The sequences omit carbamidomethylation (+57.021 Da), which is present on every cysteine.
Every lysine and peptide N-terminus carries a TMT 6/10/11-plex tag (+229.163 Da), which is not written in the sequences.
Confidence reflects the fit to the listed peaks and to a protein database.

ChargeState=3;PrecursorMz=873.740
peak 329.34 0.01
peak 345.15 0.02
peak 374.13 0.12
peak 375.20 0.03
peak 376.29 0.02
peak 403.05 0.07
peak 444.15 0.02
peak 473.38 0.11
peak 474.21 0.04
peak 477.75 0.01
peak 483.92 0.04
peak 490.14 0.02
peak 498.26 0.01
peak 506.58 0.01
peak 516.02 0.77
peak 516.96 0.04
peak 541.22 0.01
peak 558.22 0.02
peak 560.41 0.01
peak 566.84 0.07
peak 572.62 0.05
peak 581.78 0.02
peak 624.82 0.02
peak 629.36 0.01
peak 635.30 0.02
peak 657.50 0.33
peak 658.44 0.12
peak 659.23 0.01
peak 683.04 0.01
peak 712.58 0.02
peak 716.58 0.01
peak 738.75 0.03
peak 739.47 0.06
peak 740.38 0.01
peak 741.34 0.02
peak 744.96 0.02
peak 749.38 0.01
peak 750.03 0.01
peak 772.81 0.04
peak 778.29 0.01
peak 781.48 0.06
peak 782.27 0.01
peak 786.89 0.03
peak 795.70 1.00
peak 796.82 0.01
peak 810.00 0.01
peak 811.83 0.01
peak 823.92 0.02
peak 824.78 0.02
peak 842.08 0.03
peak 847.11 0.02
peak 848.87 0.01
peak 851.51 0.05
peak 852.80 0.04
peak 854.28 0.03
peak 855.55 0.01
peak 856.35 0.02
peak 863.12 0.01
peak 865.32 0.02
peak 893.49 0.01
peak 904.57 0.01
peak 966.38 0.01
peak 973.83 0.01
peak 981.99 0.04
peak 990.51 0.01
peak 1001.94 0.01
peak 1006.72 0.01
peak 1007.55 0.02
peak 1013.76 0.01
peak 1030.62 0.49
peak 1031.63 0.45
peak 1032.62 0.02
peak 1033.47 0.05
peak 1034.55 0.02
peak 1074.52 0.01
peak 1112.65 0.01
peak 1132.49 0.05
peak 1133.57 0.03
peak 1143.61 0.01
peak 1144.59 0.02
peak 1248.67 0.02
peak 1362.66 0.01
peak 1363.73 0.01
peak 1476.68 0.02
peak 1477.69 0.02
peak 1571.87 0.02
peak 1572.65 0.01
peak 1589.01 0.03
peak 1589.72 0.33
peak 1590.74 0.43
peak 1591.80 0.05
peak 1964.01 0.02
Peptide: EADDDEEVDDNIPEM[+15.9949]PSPK, 0.99
Elemental formula: C103[13C]8H173N23[15N]2O45S; Calculated mass: 2618.1947 Da; Explained intensity: 58%; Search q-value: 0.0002; Protein match: DNA (cytosine-5)-methyltransferase 1 (DNMT1, P26358); Neutral mass: 2618.198 Da; Order not fixed by the main ion series: E1-E7, D9-N11, P13-M15, P16-S17, P18-K19
Ion assignments: 473.38 y2, 657.50 y4, 1030.62 y7, 516.02 y7++, 1033.47 b7, 1132.49 b8, 566.84 b8++, 738.75 b11++, 1589.72 b12, 795.70 b12++, 981.99 b15++, 474.21 y2 iso1, 658.44 y4 iso1, 1034.55 b7 iso1, 1133.57 b8 iso1

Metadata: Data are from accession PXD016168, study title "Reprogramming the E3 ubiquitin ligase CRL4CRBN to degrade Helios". Derived from Homo sapiens. Experimental condition: run type: fraction series; strain: Jurkat; material: cells; health: T-cell acute lymphoblastic leukemia cell line; time: 4 hours; tmt channels: vehicle (DMSO) x3, ALV1 1 µM, ALV2 1 µM; fraction: 21. The protein sample was treated with trypsin for digestion. Tandem mass spectra were obtained on Orbitrap Fusion Lumos by means of CID fragmentation. Fragments were measured at unit resolution, so match them within 0.5 m/z.